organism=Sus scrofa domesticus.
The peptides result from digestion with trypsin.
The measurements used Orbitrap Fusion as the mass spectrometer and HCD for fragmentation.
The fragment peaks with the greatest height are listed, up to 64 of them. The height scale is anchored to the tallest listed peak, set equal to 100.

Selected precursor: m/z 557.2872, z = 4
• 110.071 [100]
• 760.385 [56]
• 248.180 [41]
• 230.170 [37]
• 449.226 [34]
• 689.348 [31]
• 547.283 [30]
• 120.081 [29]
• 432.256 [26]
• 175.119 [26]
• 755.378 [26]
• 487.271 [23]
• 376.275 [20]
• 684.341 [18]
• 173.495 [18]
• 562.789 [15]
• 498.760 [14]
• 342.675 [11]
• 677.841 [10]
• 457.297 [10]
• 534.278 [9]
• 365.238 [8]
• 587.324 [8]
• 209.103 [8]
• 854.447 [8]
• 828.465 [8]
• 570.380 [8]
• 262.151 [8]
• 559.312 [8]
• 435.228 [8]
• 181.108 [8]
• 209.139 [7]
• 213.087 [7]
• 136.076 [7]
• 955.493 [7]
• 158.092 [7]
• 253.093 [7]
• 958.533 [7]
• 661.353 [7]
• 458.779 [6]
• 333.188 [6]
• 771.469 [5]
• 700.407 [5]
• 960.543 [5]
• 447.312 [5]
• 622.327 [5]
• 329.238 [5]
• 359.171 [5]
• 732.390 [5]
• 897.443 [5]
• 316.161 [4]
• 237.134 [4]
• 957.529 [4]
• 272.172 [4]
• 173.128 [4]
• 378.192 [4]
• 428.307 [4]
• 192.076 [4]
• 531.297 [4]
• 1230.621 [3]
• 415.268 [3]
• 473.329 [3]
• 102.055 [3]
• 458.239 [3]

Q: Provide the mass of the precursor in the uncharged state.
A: Take the m/z, subtract 1.00728, multiply what remains by 4, and you get 2225.120 Da.

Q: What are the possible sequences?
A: (+229.16)-AADAMAHVAGFTVAHDVSAR - confident, 99%

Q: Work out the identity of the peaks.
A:
* 175.119 = y_1
* 333.188 = y_3
* 432.256 = y_4
* 547.283 = y_5
* 684.341 = y_6
* 342.675 = y_6++
* 755.378 = y_7
* 378.192 = y_7++
* 854.447 = y_8
* 955.493 = y_9
* 1230.621 = y_12
* 487.271 = b_3
* 689.348 = b_5
* 760.385 = b_6
* 897.443 = b_7
* 449.226 = b_7++
* 498.760 = b_8++
* 534.278 = b_9++
* 562.789 = b_10++
* 158.092 = y_1-NH3
* 316.161 = y_3-NH3
* 677.841 = b_12-H2O++
* 661.353 = a_5
* 732.390 = a_6
* 181.108 = AH-CO internal
* 209.103 = AH internal
* 209.139 = HV-CO internal
* 237.134 = HV internal
* 253.093 = HD internal
* 110.071 = H immonium
* 120.081 = F immonium
* 230.170 = tag ion

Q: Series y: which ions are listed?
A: y1, y3, y4, y5, y6, y7, y8, y9 and y12.

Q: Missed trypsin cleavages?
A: Missed cleavages: none.